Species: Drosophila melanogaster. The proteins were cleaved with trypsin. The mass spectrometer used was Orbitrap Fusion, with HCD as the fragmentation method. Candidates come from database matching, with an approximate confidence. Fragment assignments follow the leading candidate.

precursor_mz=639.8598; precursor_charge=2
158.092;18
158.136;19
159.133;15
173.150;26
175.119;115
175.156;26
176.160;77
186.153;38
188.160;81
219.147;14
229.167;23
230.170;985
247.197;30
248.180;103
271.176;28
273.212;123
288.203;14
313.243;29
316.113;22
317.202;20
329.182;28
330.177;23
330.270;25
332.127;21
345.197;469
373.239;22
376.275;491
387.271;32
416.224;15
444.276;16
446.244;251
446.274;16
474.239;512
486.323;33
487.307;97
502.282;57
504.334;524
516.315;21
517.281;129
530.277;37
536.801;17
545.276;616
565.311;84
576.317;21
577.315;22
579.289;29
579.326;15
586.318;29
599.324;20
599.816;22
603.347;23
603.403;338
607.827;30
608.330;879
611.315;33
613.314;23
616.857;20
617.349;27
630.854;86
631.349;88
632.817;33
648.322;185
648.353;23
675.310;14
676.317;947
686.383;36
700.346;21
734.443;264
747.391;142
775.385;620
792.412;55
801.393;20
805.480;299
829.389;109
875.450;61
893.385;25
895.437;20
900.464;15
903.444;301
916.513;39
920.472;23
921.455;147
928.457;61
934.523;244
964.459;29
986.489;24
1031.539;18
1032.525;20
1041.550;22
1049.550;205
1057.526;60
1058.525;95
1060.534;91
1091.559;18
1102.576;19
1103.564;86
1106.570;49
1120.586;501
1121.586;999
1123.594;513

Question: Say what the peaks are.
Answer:
- whole tag, 230.170
- a1, 317.202
- int EAM, 332.127
- b1, 345.197
- y1, 376.275
- a2, 446.244
- b2, 474.239
- y2-H2O, 486.323
- y2-NH3, 487.307
- y2, 504.334
- a3, 517.281
- b3, 545.276
- y3, 603.403
- parent-H2O 2+, 630.854
- parent-NH3 2+, 631.349
- a4, 648.322
- b4, 676.317
- y4, 734.443
- a5, 747.391
- b5, 775.385
- y5, 805.480
- a6, 875.450
- b6, 903.444
- y6-H2O, 916.513
- y6, 934.523

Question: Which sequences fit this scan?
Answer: (+229.16)-DEAMVQK(+229.16)
Match probability: 0.99
Probably mixed in: (+229.16)-GNEM(+15.99)SEVLR (2+, m/z 640.33): y1 175.119, y2 288.203, y3 387.271, y4 516.315, b3 530.277, y5 603.347, b6 893.385